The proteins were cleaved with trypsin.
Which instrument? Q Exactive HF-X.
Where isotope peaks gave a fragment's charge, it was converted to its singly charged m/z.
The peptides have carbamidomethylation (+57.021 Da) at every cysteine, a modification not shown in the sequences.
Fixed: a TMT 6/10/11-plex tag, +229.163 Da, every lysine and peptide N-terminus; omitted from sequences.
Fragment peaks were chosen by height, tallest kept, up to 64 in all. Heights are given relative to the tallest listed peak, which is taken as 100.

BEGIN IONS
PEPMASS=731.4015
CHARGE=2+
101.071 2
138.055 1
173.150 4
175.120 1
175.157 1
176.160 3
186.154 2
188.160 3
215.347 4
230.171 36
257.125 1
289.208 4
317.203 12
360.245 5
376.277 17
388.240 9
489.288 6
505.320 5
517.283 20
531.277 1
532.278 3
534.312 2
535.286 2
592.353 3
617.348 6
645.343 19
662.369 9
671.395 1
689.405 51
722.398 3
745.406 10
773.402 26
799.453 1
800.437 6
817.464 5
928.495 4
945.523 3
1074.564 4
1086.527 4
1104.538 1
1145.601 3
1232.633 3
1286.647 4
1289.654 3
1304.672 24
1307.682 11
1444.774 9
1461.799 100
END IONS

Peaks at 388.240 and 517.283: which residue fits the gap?
Observed difference: 129.043. Matching residue: glutamate (E). Residue mass: 129.043.

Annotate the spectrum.
101.071 → imm. Q
230.171 → cleaved tag
257.125 → int QQ
289.208 → a1
317.203 → b1
360.245 → a2
376.277 → y1
388.240 → b2
489.288 → a3
505.320 → y2
517.283 → b3
592.353 → y3
617.348 → a4
645.343 → b4
671.395 → y4-18
689.405 → y4
722.398 → precursor-18^2
745.406 → a5
773.402 → b5
799.453 → y5-18
800.437 → y5-17
817.464 → y5
928.495 → y6-17
945.523 → y6
1074.564 → y7
1086.527 → b8
1145.601 → y8
1461.799 → precursor

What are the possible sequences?
SAEQQPSEK - 99%

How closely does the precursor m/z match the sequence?
The deviation from the calculated m/z of 731.4011 is +0.5 ppm.

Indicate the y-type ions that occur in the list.
y1, y2, y3, y4, y5, y6, y7 and y8.

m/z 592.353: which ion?
The peak at m/z 592.353 is y3: the last 3 residues (SEK), charge 1+.